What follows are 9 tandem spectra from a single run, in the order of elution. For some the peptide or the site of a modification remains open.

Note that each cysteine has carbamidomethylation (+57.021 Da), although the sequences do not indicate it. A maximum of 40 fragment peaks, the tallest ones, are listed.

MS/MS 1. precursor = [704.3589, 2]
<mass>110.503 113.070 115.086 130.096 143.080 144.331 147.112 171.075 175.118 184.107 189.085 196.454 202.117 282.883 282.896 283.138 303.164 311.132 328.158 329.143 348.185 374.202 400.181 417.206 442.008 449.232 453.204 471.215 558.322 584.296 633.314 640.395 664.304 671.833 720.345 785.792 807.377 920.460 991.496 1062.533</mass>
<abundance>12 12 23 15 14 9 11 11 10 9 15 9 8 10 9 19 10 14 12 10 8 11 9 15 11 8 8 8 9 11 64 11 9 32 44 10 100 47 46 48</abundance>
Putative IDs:
#1 TSRAALSSPSTGGSK via the M+1 peak, fairly confident
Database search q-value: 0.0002; Source protein: Connector enhancer of kinase suppressor of Ras 1 (cnksr1, A0A671VAN0)
Fragment matches:
115.086 → int(AA-28)
143.080 → int(AA)
147.112 → y1
171.075 → b2-18
189.085 → b2
328.158 → b3-17
348.185 → y4
400.181 → int(PSTGG)
449.232 → y5
633.314 → y7
720.345 → y8
807.377 → y9
920.460 → y10
991.496 → y11
1062.533 → y12

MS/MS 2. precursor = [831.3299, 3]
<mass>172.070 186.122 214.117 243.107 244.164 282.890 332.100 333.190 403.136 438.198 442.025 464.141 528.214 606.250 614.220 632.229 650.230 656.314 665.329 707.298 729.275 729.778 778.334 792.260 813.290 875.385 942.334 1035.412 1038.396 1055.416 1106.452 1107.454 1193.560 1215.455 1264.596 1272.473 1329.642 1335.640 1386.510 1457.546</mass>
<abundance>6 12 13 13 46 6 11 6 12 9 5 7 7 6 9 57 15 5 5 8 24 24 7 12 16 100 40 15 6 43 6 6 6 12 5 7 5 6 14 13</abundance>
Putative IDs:
#1 CPAN(-17.03)SHYELCGNACPATCSDPK, leaning
Fragment matches:
172.070 → int(GN)
243.107 → int(GNA)
244.164 → y2
332.100 → int(CGN)
403.136 → int(CGNA)
438.198 → y8(2+)
464.141 → int(TCSD)
528.214 → b9(2+)
606.250 → y5
632.229 → int(PATCSD)
650.230 → b6
707.298 → y6
729.275 → b13(2+)
729.778 → b13(2+) iso1
778.334 → y7
813.290 → b7
875.385 → y8
942.334 → b8
1035.412 → y9
1038.396 → b9-17
1055.416 → b9
1106.452 → y10
1107.454 → y10 iso1
1215.455 → b10
1272.473 → b11
1386.510 → b12
1457.546 → b13

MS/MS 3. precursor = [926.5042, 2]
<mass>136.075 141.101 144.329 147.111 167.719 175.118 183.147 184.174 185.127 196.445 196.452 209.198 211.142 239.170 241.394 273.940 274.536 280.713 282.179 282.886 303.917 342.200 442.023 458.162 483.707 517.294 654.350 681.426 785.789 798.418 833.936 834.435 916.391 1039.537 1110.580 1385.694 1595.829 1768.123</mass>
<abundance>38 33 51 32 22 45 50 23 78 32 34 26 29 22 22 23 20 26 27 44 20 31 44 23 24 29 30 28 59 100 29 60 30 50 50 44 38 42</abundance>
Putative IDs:
#1 LAAPLSSTAGSQIHQEIK via the M+1 peak, fairly confident
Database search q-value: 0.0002; Source protein: Lymphocyte antigen 75 (LY75, A0A671XYD7)
Fragment matches:
147.111 → y1
185.127 → b2
282.179 → int(APL)
517.294 → y4
654.350 → y5
798.418 → y15(2+)
833.936 → y16(2+)
834.435 → y16(2+) iso1
1039.537 → y9
1110.580 → y10
1385.694 → y13
1595.829 → y15

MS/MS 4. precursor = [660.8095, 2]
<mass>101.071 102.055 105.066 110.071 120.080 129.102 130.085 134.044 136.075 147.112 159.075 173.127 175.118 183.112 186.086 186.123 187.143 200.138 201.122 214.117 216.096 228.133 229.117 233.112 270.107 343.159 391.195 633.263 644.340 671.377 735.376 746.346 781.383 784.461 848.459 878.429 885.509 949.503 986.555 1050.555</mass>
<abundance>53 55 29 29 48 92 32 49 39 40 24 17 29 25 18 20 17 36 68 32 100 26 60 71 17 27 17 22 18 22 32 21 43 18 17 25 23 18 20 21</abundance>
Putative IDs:
#1 SQMTGQINVEVD, fairly confident
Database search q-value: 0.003; Source protein: Keratin 15 (krt94, A0A671TYG0); Specificity: one end was not made by the enzyme
Fragment matches:
101.071 → imm Q
102.055 → imm E
134.044 → y1
216.096 → b2
233.112 → y2
633.263 → b6
746.346 → b7

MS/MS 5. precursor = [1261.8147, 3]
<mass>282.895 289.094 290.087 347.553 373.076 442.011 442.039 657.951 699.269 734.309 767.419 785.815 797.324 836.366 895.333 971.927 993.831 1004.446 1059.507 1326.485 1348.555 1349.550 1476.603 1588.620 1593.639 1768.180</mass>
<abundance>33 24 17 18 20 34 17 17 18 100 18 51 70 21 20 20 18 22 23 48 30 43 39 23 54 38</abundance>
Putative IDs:
#1 CGAPCTTEQFTCGNGCCLDPGLECDSTPQCSDK via the M+1 peak, tentative
#2 CGAPCTTEQFTCGN(+0.98)GCCLDPGLECDSTPQCSDK, doubtful
A deamidated peptide is hard to tell from a heavier isotope of the unmodified one.
Fragment matches for the first candidate:
289.094 → b3
734.309 → y6
797.324 → y14(2+)
1326.485 → y11
1593.639 → y14

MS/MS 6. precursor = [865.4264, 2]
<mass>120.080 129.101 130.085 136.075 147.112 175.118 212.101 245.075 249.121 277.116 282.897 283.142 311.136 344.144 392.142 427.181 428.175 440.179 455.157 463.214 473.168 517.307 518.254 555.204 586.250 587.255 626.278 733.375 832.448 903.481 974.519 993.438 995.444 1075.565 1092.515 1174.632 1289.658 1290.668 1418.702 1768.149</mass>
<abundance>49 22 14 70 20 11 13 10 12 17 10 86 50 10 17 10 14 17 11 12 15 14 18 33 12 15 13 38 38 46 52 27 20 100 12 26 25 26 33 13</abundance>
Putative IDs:
#1 YFEDVTAAVSEVRDK via the M+1 peak, confident
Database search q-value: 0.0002
Fragment matches:
120.080 → imm F
129.101 → y1-18
130.085 → y1-17
136.075 → imm Y
147.112 → y1
245.075 → int(ED)
249.121 → int(FE-28)
277.116 → int(FE)
283.142 → a2
311.136 → b2
344.144 → int(EDV)
392.142 → int(FED)
440.179 → b3
517.307 → y4
555.204 → b4
733.375 → y6
832.448 → y7
903.481 → y8
974.519 → y9
1075.565 → y10
1174.632 → y11
1289.658 → y12
1290.668 → y12 iso1
1418.702 → y13

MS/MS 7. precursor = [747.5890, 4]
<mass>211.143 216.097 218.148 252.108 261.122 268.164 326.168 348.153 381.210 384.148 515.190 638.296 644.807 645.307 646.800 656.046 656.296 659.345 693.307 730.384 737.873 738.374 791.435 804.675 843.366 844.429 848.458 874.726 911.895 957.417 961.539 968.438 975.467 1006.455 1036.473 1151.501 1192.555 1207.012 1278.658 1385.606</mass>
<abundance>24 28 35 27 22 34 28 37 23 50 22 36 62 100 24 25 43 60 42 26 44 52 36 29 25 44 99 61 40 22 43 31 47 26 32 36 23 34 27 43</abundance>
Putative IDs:
#1 TTYPIDETMIHN(+0.98)GQPHDSNFGYSYAK, leaning
Fragment matches:
218.148 → y2
326.168 → int(PID)
348.153 → b3-18
381.210 → y3
656.296 → y23(4+)
693.307 → y12(2+)
804.675 → y21(3+)
843.366 → y15(2+)
874.726 → y23(3+)
911.895 → y16(2+)
968.438 → y17(2+)
1036.473 → y9
1151.501 → y10
1385.606 → y12

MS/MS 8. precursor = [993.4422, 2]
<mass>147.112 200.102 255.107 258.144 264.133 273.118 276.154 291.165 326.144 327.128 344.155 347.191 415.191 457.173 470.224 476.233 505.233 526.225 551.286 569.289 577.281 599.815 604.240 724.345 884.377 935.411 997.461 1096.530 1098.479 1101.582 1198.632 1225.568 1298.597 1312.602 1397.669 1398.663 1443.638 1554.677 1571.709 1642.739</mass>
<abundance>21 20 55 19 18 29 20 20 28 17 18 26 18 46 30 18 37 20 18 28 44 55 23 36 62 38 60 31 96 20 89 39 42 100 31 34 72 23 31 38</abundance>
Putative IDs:
#1 GNTAAQMSEVLCFTEAEK, fairly confident
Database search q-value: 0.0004; Source protein: Serpin B6 (LOC115569725, A0A671Z396)
Fragment matches:
147.112 → y1
200.102 → int(AQ)
255.107 → b3-18
258.144 → y2-18
273.118 → b3
276.154 → y2
326.144 → b4-18
327.128 → b4-17
344.155 → b4
347.191 → y3
415.191 → b5
476.233 → y4
526.225 → b6-17
577.281 → y5
724.345 → y6
884.377 → y7
997.461 → y8
1096.530 → y9
1225.568 → y10
1312.602 → y11
1443.638 → y12
1554.677 → y13-17
1571.709 → y13
1642.739 → y14

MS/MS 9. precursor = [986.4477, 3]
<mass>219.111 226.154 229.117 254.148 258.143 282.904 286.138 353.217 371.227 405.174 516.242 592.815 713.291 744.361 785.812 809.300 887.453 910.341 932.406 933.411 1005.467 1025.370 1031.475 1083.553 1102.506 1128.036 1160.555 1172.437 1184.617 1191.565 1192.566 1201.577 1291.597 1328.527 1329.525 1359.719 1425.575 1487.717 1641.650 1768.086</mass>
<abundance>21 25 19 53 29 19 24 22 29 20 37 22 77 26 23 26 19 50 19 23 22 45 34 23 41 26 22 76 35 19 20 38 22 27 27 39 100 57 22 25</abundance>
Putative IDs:
#1 AFGEVDGQQVAVIDTPGVFDTCEDEEK via the M+2 peak, confident
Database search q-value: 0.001; Source protein: AIG1-type G domain-containing protein (A0A671X3B5)
Fragment matches:
219.111 → b2
229.117 → int(EV)
254.148 → int(PGV)
258.143 → y2-18
286.138 → int(GEV)
405.174 → b4
516.242 → int(PGVFD)
713.291 → y12(2+)
809.300 → y6
910.341 → y7
932.406 → b9
933.411 → b9 iso1
1025.370 → y8
1031.475 → b10
1102.506 → b11
1172.437 → y9
1201.577 → b12
1328.527 → y11
1329.525 → y11 iso1
1425.575 → y12
1641.650 → y14

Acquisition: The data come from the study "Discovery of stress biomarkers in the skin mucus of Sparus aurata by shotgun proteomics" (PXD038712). The biological source of the sample is Sparus aurata. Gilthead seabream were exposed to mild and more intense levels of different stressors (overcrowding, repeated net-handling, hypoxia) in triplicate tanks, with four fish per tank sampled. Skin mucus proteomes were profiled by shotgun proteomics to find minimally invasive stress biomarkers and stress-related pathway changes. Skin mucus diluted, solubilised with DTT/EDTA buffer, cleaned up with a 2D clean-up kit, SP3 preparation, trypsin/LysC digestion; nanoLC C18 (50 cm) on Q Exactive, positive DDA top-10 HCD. Conditions of this sample: material: skin mucus; treatment: repeated net-handling. For digestion, trypsin was used. Tandem mass spectra were obtained on Q Exactive.